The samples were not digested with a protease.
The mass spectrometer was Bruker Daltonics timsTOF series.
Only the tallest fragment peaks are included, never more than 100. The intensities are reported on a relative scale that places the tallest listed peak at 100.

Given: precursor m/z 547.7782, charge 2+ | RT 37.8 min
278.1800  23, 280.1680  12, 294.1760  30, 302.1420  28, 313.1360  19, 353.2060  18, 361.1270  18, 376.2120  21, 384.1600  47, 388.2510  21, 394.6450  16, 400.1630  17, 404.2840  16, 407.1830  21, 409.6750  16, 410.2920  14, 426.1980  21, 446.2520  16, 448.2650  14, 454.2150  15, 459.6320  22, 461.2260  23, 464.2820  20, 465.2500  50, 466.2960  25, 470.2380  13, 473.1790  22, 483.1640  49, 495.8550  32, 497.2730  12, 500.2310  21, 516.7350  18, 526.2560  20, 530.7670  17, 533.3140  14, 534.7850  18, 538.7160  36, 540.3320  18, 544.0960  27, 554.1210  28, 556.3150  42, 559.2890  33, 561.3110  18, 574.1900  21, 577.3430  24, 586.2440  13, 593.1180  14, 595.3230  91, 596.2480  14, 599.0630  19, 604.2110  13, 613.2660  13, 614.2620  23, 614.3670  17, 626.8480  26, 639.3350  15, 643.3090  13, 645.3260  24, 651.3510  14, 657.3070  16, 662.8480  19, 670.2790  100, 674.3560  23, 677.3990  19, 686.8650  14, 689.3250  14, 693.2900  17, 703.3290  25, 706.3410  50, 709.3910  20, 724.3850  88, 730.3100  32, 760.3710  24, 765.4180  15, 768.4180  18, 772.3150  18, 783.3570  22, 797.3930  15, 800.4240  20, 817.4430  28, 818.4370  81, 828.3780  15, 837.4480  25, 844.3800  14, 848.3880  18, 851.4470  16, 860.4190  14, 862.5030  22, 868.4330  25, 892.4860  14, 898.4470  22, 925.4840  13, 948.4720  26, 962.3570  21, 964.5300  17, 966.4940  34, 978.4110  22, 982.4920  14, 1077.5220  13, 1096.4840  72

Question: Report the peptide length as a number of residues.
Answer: It has 9 residues.

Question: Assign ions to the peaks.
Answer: y2 = 294.18; y4 = 464.28; y5 = 595.32; y7 = 837.45; y8 = 966.49; b4 = 500.23; b8 2+ = 465.25; y6-H2O = 706.34; y8-H2O = 948.47; b5-H2O = 613.27; b6-H2O = 670.28; b7-H2O = 783.36

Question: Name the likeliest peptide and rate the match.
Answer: QEIEMGLKF
ID confidence: 99%
Other contenders: none close

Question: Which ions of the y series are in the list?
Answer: y2, y4, y5, y7 and y8.

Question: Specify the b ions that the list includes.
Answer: b4 and b8.